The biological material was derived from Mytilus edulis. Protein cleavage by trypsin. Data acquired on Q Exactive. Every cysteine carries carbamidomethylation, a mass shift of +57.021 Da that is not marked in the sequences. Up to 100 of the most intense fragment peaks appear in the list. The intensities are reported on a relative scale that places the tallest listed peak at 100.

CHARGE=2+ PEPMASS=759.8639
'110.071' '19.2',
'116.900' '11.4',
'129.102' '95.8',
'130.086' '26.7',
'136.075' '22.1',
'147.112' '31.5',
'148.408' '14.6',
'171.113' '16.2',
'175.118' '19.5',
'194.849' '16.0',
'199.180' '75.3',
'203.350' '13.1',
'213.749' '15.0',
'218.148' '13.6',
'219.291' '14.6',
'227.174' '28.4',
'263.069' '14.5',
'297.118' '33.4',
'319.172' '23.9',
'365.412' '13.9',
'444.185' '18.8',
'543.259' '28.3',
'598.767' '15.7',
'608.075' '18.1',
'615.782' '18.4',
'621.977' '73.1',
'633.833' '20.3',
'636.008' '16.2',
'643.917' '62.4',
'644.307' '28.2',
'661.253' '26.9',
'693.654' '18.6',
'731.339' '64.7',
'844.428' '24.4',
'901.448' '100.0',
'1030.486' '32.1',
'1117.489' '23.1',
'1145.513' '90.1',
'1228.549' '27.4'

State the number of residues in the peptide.
Peptide length = 14 residues.

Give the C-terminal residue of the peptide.
It is arginine (R).

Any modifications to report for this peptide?
Yes. To be listed: oxidation on M3.

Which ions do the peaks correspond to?
175.118 (y1 +R) | 319.172 (y3 +GS) | 543.259 (y5 +SH) | 644.307 (y6 +T) | 731.339 (y7 +S) | 844.428 (y8 +L) | 901.448 (y9 +G) | 1030.486 (y10 +E) | 1145.513 (y11 +D) | 227.174 (b2 +LL) | 1228.549 (y12-CH4SO) | 199.180 (a2) | 171.113 (int GL) | 263.069 (int M(ox)D) | 110.071 (imm. H)

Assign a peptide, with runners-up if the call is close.
LLM(ox)DEGLSTSHGSR (99%)

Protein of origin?
COL6A (MEDL_57093, A0A8S3UHC9), residues 69 to 82.

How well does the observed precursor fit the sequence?
theoretical_mz=759.8645; error=-0.8 ppm.

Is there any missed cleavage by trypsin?
No.